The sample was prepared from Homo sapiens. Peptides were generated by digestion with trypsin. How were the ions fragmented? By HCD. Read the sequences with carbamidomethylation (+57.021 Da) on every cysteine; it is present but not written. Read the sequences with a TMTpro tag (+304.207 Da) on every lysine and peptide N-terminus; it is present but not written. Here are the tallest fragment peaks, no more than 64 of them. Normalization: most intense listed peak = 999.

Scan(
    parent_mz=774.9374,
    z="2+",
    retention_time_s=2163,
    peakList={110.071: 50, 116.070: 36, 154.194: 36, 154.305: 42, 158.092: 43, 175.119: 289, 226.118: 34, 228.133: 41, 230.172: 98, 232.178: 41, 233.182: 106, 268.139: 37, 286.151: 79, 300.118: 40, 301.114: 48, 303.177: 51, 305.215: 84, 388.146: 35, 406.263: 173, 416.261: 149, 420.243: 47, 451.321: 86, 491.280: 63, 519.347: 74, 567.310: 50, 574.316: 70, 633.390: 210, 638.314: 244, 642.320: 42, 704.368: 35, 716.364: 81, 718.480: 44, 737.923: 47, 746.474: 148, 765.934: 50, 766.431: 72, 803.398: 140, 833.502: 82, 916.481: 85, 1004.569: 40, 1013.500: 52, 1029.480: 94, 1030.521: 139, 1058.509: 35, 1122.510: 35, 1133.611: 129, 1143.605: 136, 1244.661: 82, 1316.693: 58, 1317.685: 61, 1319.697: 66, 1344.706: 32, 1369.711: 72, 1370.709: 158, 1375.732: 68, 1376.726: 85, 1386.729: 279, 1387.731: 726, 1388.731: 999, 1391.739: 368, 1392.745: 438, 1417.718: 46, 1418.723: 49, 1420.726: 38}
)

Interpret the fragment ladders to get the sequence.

Precursor neutral mass is 1547.860 Da (m/z 774.9374, charge state 2+).

Beginning at water plus a proton (19.018), read the y ions from the C-terminus:
y1 175.119: +156.101 = R
y2 303.177: +128.058 = Q
y3 416.261: +113.084 = L/I
y 716.364: +300.103 = a gap that fits H + Y, or N + W (order open)
y 803.398: +87.034 = S
y 916.481: +113.083 = L/I
y 1030.521: +114.040 = N
y 1143.605: +113.084 = L/I
Step from the final y ion to the whole peptide (MH+): 405.26 = T with the terminal +304.21

b fragments, read from the N-terminus, starting with one proton (1.007):
b1 406.263: +405.256 = T with the terminal +304.21
b2 519.347: +113.084 = L/I
b3 633.390: +114.043 = N
b4 746.474: +113.084 = L/I
b5 833.502: +87.028 = S
b7 1004.569: +171.067 = a gap that fits G + N (order open)
b8 1133.611: +129.042 = E
From: last b ion; to: whole peptide (MH+ - H2O); difference: 397.25 = a stretch of undetermined residues

From these steps alone: TLNLS(171.067 Da)ELQR. I and L are not distinguished.

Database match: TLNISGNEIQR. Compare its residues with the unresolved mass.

171.067: GN, 171.064 by calculation
Its calculated mass is 1547.859 Da, and the precursor gives 1547.860.

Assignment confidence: 99%
Ions assigned: 175.119: y1+; 633.390: b3+; 406.263: b1+; 416.261: y3+; 746.474: b4+; 803.398: y7+; 1030.521: y9+; 1143.605: y10+; 1133.611: b8+; 916.481: y8+; 305.215: whole tag; 833.502: b5+; 716.364: y6+; 286.151: y2-NH3+; 519.347: b2+; 766.431: p-NH3++; 1013.500: y9-NH3+; 303.177: y2+; 765.934: p-H2O++; 301.114: internal GNE; 718.480: a4+; 158.092: y1-NH3+; 642.320: y5-NH3+; 1004.569: b7+; 388.146: internal SGNE